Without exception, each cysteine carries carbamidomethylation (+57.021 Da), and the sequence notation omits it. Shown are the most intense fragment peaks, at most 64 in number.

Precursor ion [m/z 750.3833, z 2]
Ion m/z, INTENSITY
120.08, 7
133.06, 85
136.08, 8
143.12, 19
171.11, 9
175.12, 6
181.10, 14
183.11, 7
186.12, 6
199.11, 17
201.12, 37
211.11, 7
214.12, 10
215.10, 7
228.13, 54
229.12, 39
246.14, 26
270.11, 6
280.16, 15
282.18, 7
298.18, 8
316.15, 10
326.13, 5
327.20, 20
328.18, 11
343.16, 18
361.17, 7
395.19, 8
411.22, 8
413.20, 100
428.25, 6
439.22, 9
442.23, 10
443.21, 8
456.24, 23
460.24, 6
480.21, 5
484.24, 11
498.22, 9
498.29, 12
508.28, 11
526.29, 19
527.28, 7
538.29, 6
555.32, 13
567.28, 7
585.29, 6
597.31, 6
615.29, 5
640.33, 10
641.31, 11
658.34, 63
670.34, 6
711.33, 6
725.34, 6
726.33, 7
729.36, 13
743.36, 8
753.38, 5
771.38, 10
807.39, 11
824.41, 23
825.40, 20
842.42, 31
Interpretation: LNVEVDTAPTVDLN
Match probability: 0.99
PTMs: none
Mass error: +0.4 ppm
Share of listed intensity explained: 79%
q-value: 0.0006
From protein: Keratin, type I cuticular Ha4 (KRT34, O76011)
Residues: 209-222
Taxon: Homo sapiens
Observed mass: 1498.752 Da
Peptide ends: one end was not made by the enzyme
Order not fixed by the main ion series: L1-N2, P9-T10
Peak identities: 133.06 -> y1 | 171.11 -> int. PT-CO | 181.10 -> int. PT-H2O | 183.11 -> int. TV-H2O | 186.12 -> int. NV-CO | 199.11 -> int. PT | 201.12 -> int. TV | 211.11 -> b2-NH3 | 214.12 -> int. NV | 215.10 -> int. VD | 228.13 -> b2 | 229.12 -> y2-NH3 | 246.14 -> y2 | 280.16 -> int. PTV-H2O | 298.18 -> int. PTV | 316.15 -> int. VDT | 327.20 -> b3 | 343.16 -> y3-H2O | 361.17 -> y3 | 413.20 -> int. PTVD | 428.25 -> a4 | 439.22 -> b4-NH3 | 442.23 -> y4-H2O | 443.21 -> y4-NH3 | 456.24 -> b4 | 460.24 -> y4 | 526.29 -> int. PTVDL | 538.29 -> b5-NH3 | 555.32 -> b5 | 640.33 -> y6-H2O | 641.31 -> y6-NH3 | 658.34 -> y6 | 670.34 -> b6 | 753.38 -> b7-H2O | 771.38 -> b7 | 824.41 -> b8-H2O | 825.40 -> b8-NH3 | 842.42 -> b8

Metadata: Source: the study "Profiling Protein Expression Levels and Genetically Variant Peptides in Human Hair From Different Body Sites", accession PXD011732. The sample was taken from Homo sapiens. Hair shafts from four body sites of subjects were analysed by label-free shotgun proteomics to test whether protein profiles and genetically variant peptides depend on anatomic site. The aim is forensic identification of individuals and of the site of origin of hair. Digestion protease: trypsin. Acquired on Q Exactive with HCD.